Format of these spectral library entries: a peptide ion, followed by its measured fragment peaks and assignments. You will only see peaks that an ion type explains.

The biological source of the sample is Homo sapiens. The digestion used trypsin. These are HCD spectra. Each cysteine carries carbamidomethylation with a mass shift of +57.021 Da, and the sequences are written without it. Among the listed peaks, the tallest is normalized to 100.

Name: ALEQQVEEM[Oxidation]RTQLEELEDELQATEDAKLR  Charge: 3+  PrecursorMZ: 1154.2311
{157.133, 62} = a2
{175.119, 19} = y1
{185.128, 47} = b2
{215.139, 12} = int LE-CO
{240.098, 22} = int EQ-H2O
{243.133, 25} = int LE
{257.124, 15} = int QQ
{258.108, 16} = int EQ
{314.171, 22} = b3
{368.156, 16} = int EQQ-H2O
{371.191, 13} = int LEQ
{372.176, 12} = int LEE
{386.167, 13} = int EQQ
{416.298, 13} = y3
{442.229, 25} = b4
{487.334, 66} = y4
{507.764, 14} = y9-NH3 2+
{570.288, 29} = b5
{602.361, 31} = y5
{669.357, 17} = b6
{731.406, 23} = y6
{832.452, 68} = y7
{903.489, 100} = y8
{1031.547, 82} = y9
{1144.630, 29} = y10
{1273.675, 27} = y11
{1364.664, 25} = y23-CH4SO 2+
{1388.701, 44} = y12
{1396.676, 14} = y23 2+
{1501.728, 14} = y25-NH3 2+
{1517.744, 44} = y13
Confidence in the match: 0.99